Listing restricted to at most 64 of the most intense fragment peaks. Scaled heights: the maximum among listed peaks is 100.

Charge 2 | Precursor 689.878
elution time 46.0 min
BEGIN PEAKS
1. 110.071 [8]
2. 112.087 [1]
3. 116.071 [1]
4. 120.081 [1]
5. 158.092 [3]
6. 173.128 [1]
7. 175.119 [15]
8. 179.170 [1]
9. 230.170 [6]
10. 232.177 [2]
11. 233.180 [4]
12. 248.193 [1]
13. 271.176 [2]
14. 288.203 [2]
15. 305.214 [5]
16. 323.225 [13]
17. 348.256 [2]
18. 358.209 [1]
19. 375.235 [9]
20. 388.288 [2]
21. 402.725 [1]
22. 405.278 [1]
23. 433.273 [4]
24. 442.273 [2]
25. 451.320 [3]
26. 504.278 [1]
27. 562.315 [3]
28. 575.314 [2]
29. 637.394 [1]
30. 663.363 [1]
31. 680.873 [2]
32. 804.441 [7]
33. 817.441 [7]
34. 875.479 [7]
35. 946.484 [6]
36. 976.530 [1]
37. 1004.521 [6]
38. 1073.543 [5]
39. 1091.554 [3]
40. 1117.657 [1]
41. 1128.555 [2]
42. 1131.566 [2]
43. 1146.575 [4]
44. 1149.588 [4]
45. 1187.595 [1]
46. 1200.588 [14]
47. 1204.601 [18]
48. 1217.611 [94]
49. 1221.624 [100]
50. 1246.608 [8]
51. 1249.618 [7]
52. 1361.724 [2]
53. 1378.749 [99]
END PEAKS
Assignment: [TMTpro]-QEELAESLR [almost certain]
Modified residues: a TMTpro tag on the N-terminus; Calculated monoisotopic mass: 1377.7424 Da; Backbone bonds with an ion: 7 of 8; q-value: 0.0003; Stretches of unproven order: E3-L4
Fragment annotation:
BEGIN PEAKS
1. 110.071 [8] "unassigned"
2. 112.087 [1] "imm. R-NH3"
3. 116.071 [1] "unassigned"
4. 120.081 [1] "unassigned"
5. 158.092 [3] "y1-NH3"
6. 173.128 [1] "unassigned"
7. 175.119 [15] "y1"
8. 179.170 [1] "unassigned"
9. 230.170 [6] "unassigned"
10. 232.177 [2] "unassigned"
11. 233.180 [4] "unassigned"
12. 248.193 [1] "unassigned"
13. 271.176 [2] "y2-NH3"
14. 288.203 [2] "y2"
15. 305.214 [5] "cleaved tag"
16. 323.225 [13] "unassigned"
17. 348.256 [2] "unassigned"
18. 358.209 [1] "y3-NH3"
19. 375.235 [9] "y3"
20. 388.288 [2] "unassigned"
21. 402.725 [1] "unassigned"
22. 405.278 [1] "a1"
23. 433.273 [4] "b1"
24. 442.273 [2] "unassigned"
25. 451.320 [3] "unassigned"
26. 504.278 [1] "y4"
27. 562.315 [3] "b2"
28. 575.314 [2] "y5"
29. 637.394 [1] "unassigned"
30. 663.363 [1] "a3"
31. 680.873 [2] "p-H2O²⁺"
32. 804.441 [7] "b4"
33. 817.441 [7] "y7"
34. 875.479 [7] "b5"
35. 946.484 [6] "y8"
36. 976.530 [1] "a6"
37. 1004.521 [6] "b6"
38. 1073.543 [5] "b7-H2O"
39. 1091.554 [3] "b7"
40. 1117.657 [1] "unassigned"
41. 1128.555 [2] "unassigned"
42. 1131.566 [2] "unassigned"
43. 1146.575 [4] "unassigned"
44. 1149.588 [4] "unassigned"
45. 1187.595 [1] "unassigned"
46. 1200.588 [14] "unassigned"
47. 1204.601 [18] "unassigned"
48. 1217.611 [94] "unassigned"
49. 1221.624 [100] "unassigned"
50. 1246.608 [8] "unassigned"
51. 1249.618 [7] "unassigned"
52. 1361.724 [2] "unassigned"
53. 1378.749 [99] "p"
END PEAKS

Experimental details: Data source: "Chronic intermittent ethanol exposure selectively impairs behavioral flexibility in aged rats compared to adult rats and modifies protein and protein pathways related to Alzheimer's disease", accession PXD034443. Derived from Rattus norvegicus. Sample conditions: material: hippocampus; time: aged (70 weeks old at start); tmt mix: ethanol gavage and water gavage rats; fraction: 10. The protease used was trypsin. The instrument used was Q Exactive HF.